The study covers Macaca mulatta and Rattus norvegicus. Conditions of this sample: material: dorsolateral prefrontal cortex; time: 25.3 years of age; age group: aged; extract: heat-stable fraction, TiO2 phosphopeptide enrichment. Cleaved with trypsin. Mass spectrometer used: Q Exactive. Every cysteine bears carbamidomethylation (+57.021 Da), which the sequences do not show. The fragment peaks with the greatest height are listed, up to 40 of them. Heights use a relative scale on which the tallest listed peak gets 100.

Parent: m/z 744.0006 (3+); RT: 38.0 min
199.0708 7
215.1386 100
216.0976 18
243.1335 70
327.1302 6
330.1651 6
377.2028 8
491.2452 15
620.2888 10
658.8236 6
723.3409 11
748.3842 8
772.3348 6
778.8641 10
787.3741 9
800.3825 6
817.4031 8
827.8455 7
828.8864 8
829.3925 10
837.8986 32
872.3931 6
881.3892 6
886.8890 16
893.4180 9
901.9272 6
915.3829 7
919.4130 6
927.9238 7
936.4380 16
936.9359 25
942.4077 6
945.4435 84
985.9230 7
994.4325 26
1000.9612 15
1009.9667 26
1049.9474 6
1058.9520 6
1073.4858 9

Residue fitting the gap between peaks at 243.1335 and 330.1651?
A gap of 87.0316 fits serine (S), residue mass 87.0320.

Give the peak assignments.
| m/z | ion |
|---|---|
| 215.1386 | a2 |
| 216.0976 | internal-SQ |
| 243.1335 | b2 |
| 330.1651 | b3 |
| 377.2028 | y3 |
| 491.2452 | y4 |
| 620.2888 | y5 |
| 658.8236 | y11-98(2+) |
| 723.3409 | y12-98(2+) |
| 748.3842 | y6 |
| 772.3348 | y12(2+) |
| 787.3741 | y13-98(2+) |
| 817.4031 | y7-98 |
| 827.8455 | y13-17(2+) |
| 837.8986 | y14-98(2+) |
| 886.8890 | y14(2+) |
| 901.9272 | y15-98(2+) |
| 915.3829 | y7 |
| 942.4077 | y15-17(2+) |
| 945.4435 | y16-98(2+) |
| 985.9230 | y16-17(2+) |
| 994.4325 | y16(2+) |
| 1009.9667 | y17-98(2+) |
| 1049.9474 | y17-18(2+) |
| 1058.9520 | y17(2+) |

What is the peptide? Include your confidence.
IESQTQEEVRDS(ph)KENTEK [secure]

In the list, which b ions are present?
b2 and b3.

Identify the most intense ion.
The ion observed at m/z 215.1386 is a2. It represents the first 2 residues (IE), charge 1+, minus CO.

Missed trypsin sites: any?
2 in total, after R10 and K13.

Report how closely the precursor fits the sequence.
By calculation the m/z is 744.0005, which means an error of +0.1 ppm.